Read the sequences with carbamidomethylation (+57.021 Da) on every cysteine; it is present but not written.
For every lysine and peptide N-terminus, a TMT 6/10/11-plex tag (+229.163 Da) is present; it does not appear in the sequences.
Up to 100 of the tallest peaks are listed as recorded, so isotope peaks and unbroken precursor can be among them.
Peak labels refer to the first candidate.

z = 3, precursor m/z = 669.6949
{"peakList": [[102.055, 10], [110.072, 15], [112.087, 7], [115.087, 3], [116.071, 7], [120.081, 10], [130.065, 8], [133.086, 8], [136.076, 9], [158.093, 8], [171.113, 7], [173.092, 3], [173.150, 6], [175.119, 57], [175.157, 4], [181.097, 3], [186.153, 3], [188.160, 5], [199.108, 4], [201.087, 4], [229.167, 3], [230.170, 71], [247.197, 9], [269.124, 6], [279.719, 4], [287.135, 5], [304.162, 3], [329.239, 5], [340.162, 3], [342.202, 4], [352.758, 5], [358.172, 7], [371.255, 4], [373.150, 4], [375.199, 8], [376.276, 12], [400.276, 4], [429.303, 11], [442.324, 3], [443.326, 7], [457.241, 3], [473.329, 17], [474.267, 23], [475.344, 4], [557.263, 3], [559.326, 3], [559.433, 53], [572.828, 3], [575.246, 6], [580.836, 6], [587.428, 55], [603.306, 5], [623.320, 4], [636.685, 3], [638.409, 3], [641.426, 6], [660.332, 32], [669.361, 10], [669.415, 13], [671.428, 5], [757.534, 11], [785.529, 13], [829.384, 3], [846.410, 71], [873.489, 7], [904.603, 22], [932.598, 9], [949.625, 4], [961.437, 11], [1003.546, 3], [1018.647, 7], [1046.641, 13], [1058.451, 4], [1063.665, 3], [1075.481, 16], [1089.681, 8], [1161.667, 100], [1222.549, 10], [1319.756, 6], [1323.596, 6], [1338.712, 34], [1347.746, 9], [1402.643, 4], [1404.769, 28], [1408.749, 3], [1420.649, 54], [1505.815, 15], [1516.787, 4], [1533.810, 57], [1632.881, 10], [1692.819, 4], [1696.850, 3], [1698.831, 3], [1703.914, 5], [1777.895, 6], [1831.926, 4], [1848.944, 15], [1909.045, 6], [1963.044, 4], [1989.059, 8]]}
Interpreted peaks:
y1 175.119
y2 304.162
y3 375.199
y4 474.267
y5 603.306
y6 660.332
y7 846.410
y8 961.437
y9 1075.481
y10 1222.549
y11 1323.596
y12 1420.649
b1 587.428
b3 785.529
b4 932.598
b5 1046.641
b6 1161.667
b7 1347.746
b8 1404.769
b9 1533.810
b10 1632.881
b11 1703.914
y1-NH3 158.093
y2-NH3 287.135
y3-NH3 358.172
y4-NH3 457.241
y7-NH3 829.384
y9-NH3 1058.451
y12-H2O 1402.643
b6-NH3^2+ 572.828
b9-NH3 1516.787
a1 559.433
a3 757.534
a4 904.603
a5 1018.647
a7 1319.756
a9 1505.815
internal-VA 171.113
internal-AE-CO 173.092
internal-PT-H2O 181.097
internal-PT 199.108
internal-AE 201.087
internal-WGE 373.150
internal-PTFND 575.246
immonium E 102.055
immonium R-NH3 112.087
immonium F 120.081
tag ion 230.170
Match: KPTFNDWGEVAER (prob. 99%)
Molecular formula: C85[13C]8H141N21[15N]2O26; Mass error: +0.1 ppm; Matched intensity: 72%; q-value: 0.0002; Residues the ladder does not order: none

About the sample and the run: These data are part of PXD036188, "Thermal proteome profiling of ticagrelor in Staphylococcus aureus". Sample: Staphylococcus aureus. Sample conditions: tmt mix: ticagrelor doses and temperatures (2D thermal proteome profiling). The protease here was trypsin. Run on Q Exactive.